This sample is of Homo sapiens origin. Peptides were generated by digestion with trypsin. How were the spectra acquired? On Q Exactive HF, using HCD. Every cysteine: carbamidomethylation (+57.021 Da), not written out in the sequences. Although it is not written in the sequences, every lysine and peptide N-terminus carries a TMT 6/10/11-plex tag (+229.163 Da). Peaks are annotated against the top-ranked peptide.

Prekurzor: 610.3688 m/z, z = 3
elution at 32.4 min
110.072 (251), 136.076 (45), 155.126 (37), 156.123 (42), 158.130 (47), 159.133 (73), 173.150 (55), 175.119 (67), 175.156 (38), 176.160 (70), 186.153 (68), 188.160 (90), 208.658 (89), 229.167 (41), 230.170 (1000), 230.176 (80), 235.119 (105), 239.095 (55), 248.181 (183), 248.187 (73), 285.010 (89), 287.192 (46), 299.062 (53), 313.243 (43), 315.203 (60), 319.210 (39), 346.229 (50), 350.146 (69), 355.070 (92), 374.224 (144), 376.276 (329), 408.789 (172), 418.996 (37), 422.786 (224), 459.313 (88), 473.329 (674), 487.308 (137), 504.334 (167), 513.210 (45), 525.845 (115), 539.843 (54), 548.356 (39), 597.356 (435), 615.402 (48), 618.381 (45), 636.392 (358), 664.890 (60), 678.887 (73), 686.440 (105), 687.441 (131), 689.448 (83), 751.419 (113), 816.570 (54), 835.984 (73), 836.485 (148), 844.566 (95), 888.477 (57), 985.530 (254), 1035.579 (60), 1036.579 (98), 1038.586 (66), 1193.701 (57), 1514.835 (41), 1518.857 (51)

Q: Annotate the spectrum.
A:
* 376.276 = y(1)
* 473.329 = y(2)
* 636.392 = y(3)
* 751.419 = y(4)
* 888.477 = y(5)
* 985.530 = y(6)
* 287.192 = b(1)
* 374.224 = b(2)
* 487.308 = b(3)
* 844.566 = b(4)
* 422.786 = b(4) 2+
* 539.843 = b(6) 2+
* 1193.701 = b(7)
* 597.356 = b(7) 2+
* 678.887 = b(8) 2+
* 618.381 = y(3)-H2O
* 346.229 = a(2)
* 459.313 = a(3)
* 816.570 = a(4)
* 235.119 = int PH
* 350.146 = int PHD
* 513.210 = int PHDY
* 110.072 = immonium H
* 136.076 = immonium Y
* 230.170 = intact tag

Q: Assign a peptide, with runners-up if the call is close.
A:
  GSLKPHDYPK (99%)

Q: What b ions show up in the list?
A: b1, b2, b3, b4, b6, b7 and b8.